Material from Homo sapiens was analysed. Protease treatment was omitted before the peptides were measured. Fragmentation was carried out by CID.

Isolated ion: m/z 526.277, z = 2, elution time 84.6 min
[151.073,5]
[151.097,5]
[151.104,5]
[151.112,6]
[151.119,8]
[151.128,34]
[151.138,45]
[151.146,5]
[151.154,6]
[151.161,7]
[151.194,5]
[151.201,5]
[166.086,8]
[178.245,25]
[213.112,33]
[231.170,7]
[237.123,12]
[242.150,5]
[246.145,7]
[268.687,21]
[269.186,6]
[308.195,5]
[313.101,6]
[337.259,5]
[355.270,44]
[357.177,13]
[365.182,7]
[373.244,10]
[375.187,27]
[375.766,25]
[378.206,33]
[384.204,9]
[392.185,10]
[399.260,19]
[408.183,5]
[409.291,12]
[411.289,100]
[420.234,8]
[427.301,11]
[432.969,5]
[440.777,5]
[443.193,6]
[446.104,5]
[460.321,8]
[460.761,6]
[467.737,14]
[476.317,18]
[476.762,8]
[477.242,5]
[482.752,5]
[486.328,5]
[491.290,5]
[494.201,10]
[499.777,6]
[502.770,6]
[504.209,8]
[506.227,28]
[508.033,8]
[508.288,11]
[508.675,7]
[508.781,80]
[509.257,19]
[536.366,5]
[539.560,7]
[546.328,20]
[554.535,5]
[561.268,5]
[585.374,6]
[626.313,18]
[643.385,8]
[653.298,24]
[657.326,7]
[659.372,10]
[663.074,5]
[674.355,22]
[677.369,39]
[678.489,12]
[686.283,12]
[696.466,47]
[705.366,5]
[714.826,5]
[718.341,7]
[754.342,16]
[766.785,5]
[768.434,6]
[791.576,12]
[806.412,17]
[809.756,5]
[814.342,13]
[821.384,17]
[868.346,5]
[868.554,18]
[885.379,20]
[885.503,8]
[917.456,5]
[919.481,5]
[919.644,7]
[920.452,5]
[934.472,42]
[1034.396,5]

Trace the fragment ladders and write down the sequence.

Precursor m/z = 526.277, charge = 2+, neutral mass = 1050.539 Da.

The y series is read from the C-terminus and starts from water plus a proton (19.018):
y2 246.145: +227.127 = maybe A + R, or L/I + N, or Q + V; order not shown
y3 375.187: +129.042 = E
y4 506.227: +131.040 = M
y5 653.298: +147.071 = F
y6 754.342: +101.044 = T
From the last y ion to the intact peptide (MH+): 297.20 = an unread stretch

The b ions, taken from the N-terminus, build up from a proton (1.007):
b? 399.260: +398.253 = an unread stretch
b? 546.328: +147.068 = F
b? 677.369: +131.041 = M
b? 806.412: +129.043 = E
b? 934.472: +128.060 = Q
Going from the last b ion to the whole peptide (MH+ minus water): 99.06 = V

Result: [297.20 Da]TFMEQV, incomplete where a mass is shown.

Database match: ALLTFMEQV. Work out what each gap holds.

Gap 297.20 -> ALL (297.205)
Whole peptide: calculated 1050.542 Da, measured 1050.539.

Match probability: 0.99
Annotated peaks: y2 at 246.145 | y3 at 375.187 | y4 at 506.227 | y5 at 653.298 | y6 at 754.342 | b4 at 399.260 | b5 at 546.328 | b6 at 677.369 | b7 at 806.412 | b8 at 934.472 | y3-H2O at 357.177
Likely co-fragmented peptide: KLIPLLLQL (2+, m/z 525.87): b3 at 355.270 | y3 at 373.244 | y4 at 486.328 | b6 at 678.489 | y6 at 696.466 | b7 at 791.576